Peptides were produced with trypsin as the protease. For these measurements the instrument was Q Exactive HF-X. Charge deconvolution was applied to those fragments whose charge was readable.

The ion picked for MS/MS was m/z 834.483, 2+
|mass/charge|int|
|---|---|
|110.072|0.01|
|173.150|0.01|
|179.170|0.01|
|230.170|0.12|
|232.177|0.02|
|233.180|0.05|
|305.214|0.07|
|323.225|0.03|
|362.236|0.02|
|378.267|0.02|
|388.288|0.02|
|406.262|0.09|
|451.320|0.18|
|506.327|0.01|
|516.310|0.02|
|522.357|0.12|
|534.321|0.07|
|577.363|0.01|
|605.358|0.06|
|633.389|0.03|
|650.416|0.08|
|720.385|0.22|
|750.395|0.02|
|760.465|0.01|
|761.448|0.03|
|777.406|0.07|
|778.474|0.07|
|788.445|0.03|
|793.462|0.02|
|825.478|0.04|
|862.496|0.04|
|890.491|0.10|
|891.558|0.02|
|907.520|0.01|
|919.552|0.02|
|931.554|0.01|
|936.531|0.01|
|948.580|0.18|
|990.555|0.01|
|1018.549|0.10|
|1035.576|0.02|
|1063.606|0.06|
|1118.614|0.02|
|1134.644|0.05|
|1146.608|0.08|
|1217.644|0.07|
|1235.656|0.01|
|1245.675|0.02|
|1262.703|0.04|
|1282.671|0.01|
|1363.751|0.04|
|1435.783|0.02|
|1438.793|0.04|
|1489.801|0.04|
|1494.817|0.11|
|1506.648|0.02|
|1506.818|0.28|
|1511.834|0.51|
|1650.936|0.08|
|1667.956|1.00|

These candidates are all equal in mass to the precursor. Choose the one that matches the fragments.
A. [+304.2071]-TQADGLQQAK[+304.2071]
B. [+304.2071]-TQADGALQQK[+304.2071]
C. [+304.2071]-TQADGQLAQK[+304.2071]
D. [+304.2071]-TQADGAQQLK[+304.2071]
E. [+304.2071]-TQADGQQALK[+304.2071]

A
Matched b and y ions stand at 18 for A, 12 for B, 14 for C, 12 for D and 12 for E.

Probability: 99%
Peak identities: {"451.32": "y1", "522.36": "y2", "650.42": "y3", "778.47": "y4", "891.56": "y5", "948.58": "y6", "1063.61": "y7", "1134.64": "y8", "1262.70": "y9", "406.26": "b1", "534.32": "b2", "605.36": "b3", "720.39": "b4", "777.41": "b5", "890.49": "b6", "1018.55": "b7", "1146.61": "b8", "1217.64": "b9", "633.39": "y3-NH3", "760.47": "y4-H2O", "761.45": "y4-NH3", "931.55": "y6-NH3", "1245.68": "y9-NH3", "516.31": "b2-H2O", "378.27": "a1", "506.33": "a2", "577.36": "a3", "862.50": "a6", "990.56": "a7", "1118.61": "a8", "825.48": "parent-H2O++", "1667.96": "parent", "305.21": "tag ion"}